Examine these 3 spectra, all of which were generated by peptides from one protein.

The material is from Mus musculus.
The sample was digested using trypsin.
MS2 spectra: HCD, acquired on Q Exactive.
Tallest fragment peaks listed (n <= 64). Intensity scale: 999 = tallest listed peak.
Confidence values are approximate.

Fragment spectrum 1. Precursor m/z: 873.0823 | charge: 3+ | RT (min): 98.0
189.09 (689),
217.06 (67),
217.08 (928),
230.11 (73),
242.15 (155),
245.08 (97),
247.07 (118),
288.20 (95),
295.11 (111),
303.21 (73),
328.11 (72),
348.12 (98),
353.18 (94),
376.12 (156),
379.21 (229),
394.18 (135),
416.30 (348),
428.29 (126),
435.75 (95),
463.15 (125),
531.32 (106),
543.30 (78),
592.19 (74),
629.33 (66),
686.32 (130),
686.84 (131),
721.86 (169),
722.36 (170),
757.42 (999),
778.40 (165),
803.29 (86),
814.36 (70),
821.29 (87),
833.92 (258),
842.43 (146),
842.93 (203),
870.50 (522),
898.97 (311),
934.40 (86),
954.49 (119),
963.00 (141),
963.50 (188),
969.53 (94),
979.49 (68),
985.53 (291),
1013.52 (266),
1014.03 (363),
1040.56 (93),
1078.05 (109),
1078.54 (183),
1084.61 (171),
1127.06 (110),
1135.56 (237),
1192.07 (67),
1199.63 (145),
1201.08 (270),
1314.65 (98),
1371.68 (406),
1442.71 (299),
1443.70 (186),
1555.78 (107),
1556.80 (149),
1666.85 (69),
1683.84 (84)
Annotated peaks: y2+ (303.21), y3+ (416.30), y4+ (531.32), y6+ (757.42), y6++ (379.21), y7+ (870.50), y7++ (435.75), y8+ (985.53), y9+ (1084.61), y10+ (1199.63), y11+ (1314.65), y12+ (1371.68), y13+ (1442.71), y13++ (721.86), y14+ (1555.78), y14++ (778.40), y15+ (1683.84), y15++ (842.43), y16++ (898.97), y17++ (963.00), y18++ (1013.52), y19++ (1078.05), y20++ (1135.56), y21++ (1201.08), b2+ (217.08), b3+ (348.12), b4+ (463.15), b5+ (592.19), b7+ (821.29), y15-NH3++ (833.92), y17-NH3++ (954.49), y20-NH3++ (1127.06), y21-H2O++ (1192.07), b7-H2O+ (803.29), a2+ (189.09), internal TQ (230.11), internal QI (242.15), internal DE (245.08), internal MD (247.07), internal EMD (376.12), y13++ iso1 (722.36), y15++ iso1 (842.93), y17++ iso1 (963.50), y18++ iso1 (1014.03), y19++ iso1 (1078.54)
Candidates, best first: {"SEMDETQIQLAGDDVDLPEDLRK": "99%"}

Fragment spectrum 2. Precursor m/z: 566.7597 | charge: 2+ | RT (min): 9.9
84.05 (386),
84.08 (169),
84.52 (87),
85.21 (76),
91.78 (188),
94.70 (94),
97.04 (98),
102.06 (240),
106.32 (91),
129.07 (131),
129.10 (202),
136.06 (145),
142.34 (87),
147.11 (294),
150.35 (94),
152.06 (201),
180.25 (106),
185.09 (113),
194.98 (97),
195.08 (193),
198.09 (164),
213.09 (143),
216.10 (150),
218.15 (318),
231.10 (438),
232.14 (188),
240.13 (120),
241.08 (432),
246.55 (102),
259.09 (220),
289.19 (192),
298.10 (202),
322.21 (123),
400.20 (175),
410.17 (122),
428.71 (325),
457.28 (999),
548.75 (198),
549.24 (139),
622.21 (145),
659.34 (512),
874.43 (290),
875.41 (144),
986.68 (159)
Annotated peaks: y1+ (147.11), y2+ (218.15), y3+ (289.19), y5+ (457.28), y7+ (659.34), y10+ (874.43), b2+ (259.09), y1-H2O+ (129.10), y9-H2O++ (400.20), y10-H2O++ (428.71), b2-H2O+ (241.08), b3-H2O+ (298.10), a1+ (102.06), a2+ (231.10), internal GGT-H2O (198.09), internal DP (213.09), internal GGT (216.10), internal PAA (240.13), imm. E-H2O (84.05), imm. K-NH3 (84.08)
Candidates, best first: {"EEGGTSDPAAAK": "99%"}

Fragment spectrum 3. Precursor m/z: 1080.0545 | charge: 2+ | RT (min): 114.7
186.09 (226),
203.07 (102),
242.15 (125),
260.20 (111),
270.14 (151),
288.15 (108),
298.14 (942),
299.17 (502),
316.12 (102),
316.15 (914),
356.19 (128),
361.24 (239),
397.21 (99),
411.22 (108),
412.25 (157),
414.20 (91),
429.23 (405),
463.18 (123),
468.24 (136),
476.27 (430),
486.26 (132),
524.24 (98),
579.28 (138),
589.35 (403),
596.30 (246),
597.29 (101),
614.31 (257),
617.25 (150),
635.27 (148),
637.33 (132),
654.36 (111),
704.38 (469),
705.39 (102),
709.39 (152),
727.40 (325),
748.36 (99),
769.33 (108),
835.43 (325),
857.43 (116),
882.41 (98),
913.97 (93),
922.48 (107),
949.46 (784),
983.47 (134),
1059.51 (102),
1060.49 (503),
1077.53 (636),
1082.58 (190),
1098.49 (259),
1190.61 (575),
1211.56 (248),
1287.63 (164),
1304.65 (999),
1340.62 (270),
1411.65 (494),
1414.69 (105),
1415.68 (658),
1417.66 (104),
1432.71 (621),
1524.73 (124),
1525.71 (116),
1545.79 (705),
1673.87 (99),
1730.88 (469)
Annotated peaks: y2+ (260.20), y3+ (361.24), y4+ (476.27), y5+ (589.35), y6+ (704.38), y7+ (835.43), y8+ (949.46), y9+ (1077.53), y10+ (1190.61), y11+ (1304.65), y12+ (1432.71), y13+ (1545.79), y14+ (1673.87), y15+ (1730.88), y16++ (922.48), b2+ (203.07), b3+ (316.15), b4+ (429.23), b5+ (486.26), b6+ (614.31), b7+ (727.40), b10+ (1082.58), y9-H2O+ (1059.51), y9-NH3+ (1060.49), y11-NH3+ (1287.63), y12-H2O+ (1414.69), y12-NH3+ (1415.68), y15-NH3++ (857.43), y16-NH3++ (913.97), b3-H2O+ (298.14), b4-H2O+ (411.22), b5-H2O+ (468.24), b6-H2O+ (596.30), b6-NH3+ (597.29), b7-H2O+ (709.39), a3+ (288.15), internal GQ (186.09), internal QL (242.15), internal LGQ (299.17), internal LQN (356.19), internal ILGQ (412.25)
Candidates, best first: {"DSILGQLQNLQNMDLDTIK": "99%"}

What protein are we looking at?
Complexin-4 (Cplx4, Q80WM3).

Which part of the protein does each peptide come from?
EEGGTSDPAAAK (27-38), SEMDETQIQLAGDDVDLPEDLRK (86-108), DSILGQLQNLQNMDLDTIK (121-139).

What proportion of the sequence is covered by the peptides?
54 out of 160 residues (34%).